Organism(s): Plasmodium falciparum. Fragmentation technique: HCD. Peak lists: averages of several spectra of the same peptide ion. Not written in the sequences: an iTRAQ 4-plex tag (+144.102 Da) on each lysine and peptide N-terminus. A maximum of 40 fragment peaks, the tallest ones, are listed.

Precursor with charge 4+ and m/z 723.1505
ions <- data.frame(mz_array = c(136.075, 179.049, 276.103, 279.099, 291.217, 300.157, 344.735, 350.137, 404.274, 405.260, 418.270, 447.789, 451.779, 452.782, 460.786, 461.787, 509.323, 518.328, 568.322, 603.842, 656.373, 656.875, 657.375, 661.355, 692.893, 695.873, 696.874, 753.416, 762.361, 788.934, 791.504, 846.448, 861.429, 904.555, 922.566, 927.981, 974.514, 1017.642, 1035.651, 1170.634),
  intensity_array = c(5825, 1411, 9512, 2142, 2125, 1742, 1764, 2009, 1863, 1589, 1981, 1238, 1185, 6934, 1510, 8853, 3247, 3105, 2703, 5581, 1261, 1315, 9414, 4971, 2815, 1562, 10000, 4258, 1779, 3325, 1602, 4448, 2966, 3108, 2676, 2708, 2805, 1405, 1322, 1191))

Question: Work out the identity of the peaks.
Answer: imm Y at 136.075 | int YD at 279.099 | y1 at 291.217 | int DAL at 300.157 | b4^2 at 344.735 | int YDA at 350.137 | y2 at 405.260 | b5^2 at 418.270 | b6-18^2 at 452.782 | b6^2 at 461.787 | b7-18^2 at 509.323 | b7^2 at 518.328 | y7^2 at 568.322 | y8^2 at 603.842 | b9^2 at 657.375 | y9^2 at 661.355 | b10^2 at 692.893 | y10^2 at 696.874 | y11^2 at 753.416 | y12^2 at 788.934 | y4 at 791.504 | y13^2 at 846.448 | b6-18 at 904.555 | b6 at 922.566 | y14^2 at 927.981 | b7-18 at 1017.642 | b7 at 1035.651

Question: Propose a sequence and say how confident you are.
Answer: KLASFSLYDALADASEQNKNK
Assignment confidence: 99%

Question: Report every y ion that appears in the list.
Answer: y1, y2, y4, y7, y8, y9, y10, y11, y12, y13 and y14.